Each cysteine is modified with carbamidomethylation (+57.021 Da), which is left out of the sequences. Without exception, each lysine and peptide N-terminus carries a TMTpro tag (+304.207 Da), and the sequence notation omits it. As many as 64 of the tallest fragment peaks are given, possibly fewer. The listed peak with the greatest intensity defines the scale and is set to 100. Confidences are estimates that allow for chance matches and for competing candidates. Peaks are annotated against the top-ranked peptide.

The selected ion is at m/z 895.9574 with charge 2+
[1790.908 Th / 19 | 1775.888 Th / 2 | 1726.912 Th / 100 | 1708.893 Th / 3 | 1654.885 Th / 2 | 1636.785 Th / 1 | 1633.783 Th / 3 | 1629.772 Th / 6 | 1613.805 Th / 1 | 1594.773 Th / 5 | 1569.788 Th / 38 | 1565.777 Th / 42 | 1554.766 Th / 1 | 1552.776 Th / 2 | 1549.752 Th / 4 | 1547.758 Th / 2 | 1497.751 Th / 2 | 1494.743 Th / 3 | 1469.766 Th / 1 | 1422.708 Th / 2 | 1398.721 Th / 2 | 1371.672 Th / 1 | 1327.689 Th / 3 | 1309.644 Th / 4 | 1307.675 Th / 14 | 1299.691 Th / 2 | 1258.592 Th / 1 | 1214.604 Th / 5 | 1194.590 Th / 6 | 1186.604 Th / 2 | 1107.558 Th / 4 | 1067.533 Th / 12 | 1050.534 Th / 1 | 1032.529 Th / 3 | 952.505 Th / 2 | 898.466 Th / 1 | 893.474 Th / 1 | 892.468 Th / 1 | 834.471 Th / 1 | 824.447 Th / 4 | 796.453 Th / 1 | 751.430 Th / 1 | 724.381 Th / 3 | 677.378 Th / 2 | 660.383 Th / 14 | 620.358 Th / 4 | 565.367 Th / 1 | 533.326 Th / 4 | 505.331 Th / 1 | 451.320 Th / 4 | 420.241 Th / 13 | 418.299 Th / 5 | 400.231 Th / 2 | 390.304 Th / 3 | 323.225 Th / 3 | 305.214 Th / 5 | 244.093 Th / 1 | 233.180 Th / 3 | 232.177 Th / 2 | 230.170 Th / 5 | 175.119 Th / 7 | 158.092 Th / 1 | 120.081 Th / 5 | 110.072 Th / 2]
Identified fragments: 120.08 = immonium F; 158.09 = y1-NH3; 175.12 = y1; 305.21 = whole tag; 400.23 = y4-CH4SO; 420.24 = b1; 505.33 = a2; 533.33 = b2; 620.36 = b3; 660.38 = y6-CH4SO; 677.38 = b4; 724.38 = y6; 796.45 = a5; 824.45 = b5; 952.51 = b6; 1050.53 = y9-CH4SO; 1067.53 = b7; 1107.56 = y10-CH4SO; 1186.60 = a8; 1194.59 = y11-CH4SO; 1214.60 = b8; 1258.59 = y11; 1299.69 = a9; 1307.68 = y12-CH4SO; 1327.69 = b9; 1371.67 = y12; 1398.72 = b10; 1469.77 = b11; 1790.91 = precursor
Call: DISGFQDFIAAM[+15.9949]R (99%)
Mods: oxidation on M12
Monoisotopic mass: 1789.8994 Da
Intensity explained: 35%
Backbone bonds with an ion: 12 of 12
Protein's organism: Python bivittatus

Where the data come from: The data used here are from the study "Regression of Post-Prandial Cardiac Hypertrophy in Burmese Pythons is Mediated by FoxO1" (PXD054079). The sample analysed here came from Python bivittatus. Digestion protease: trypsin. Acquisition was done on Q Exactive HF-X. Note that fragments of known charge are reported as if singly charged.